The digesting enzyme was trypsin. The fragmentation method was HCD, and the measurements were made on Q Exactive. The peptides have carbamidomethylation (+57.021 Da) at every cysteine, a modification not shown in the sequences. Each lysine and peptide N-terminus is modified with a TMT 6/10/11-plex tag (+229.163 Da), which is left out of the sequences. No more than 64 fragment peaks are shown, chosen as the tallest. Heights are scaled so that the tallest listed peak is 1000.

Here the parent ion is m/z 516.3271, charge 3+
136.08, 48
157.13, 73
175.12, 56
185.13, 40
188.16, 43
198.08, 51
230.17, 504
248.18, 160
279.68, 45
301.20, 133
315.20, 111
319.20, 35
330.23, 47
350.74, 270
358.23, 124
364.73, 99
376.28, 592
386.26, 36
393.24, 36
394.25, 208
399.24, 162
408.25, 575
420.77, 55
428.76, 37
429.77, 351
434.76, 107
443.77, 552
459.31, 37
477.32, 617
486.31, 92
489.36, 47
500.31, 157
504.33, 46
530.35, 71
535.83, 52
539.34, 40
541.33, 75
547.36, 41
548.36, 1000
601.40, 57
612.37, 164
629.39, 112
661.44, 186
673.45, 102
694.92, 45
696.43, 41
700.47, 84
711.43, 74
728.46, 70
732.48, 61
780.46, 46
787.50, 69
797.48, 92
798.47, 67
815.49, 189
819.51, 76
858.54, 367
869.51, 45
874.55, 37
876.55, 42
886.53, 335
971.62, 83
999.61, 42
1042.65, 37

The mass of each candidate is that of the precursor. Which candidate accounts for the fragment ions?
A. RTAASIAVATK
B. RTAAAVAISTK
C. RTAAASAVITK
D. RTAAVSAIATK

Answer: D, RTAAVSAIATK. Per candidate, the matched b and y ions number 9 for A, 6 for B, 6 for C and 18 for D.

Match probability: 0.99
Fragment ions:
- 548.36: y3+
- 477.32: y2+
- 376.28: y1+
- 408.25: b6++
- 443.77: b7++
- 230.17: cleaved tag
- 858.54: a7+
- 886.53: b7+
- 815.49: b6+
- 661.44: y4+
- 612.37: b4-NH3+
- 399.24: b6-H2O++
- 500.31: b8++
- 358.23: y5-NH3++
- 629.39: b4+
- 315.20: b4++
- 434.76: b7-H2O++
- 364.73: b5++
- 797.48: b6-H2O+
- 700.47: a5+
- 971.62: a8+
- 819.51: y6+
- 541.33: b3-NH3+
- 711.43: b5-NH3+
- 157.13: AI-CO internal
- 530.35: y3-H2O+
- 728.46: b5+
- 787.50: a6+
- 798.47: b6-NH3+
- 732.48: y5+
- 601.40: a4+
- 535.83: b9++
- 279.68: b3++
- 869.51: b7-NH3+
- 999.61: b8+
- 185.13: AI internal
- 1042.65: y9-H2O+
- 459.31: y2-H2O+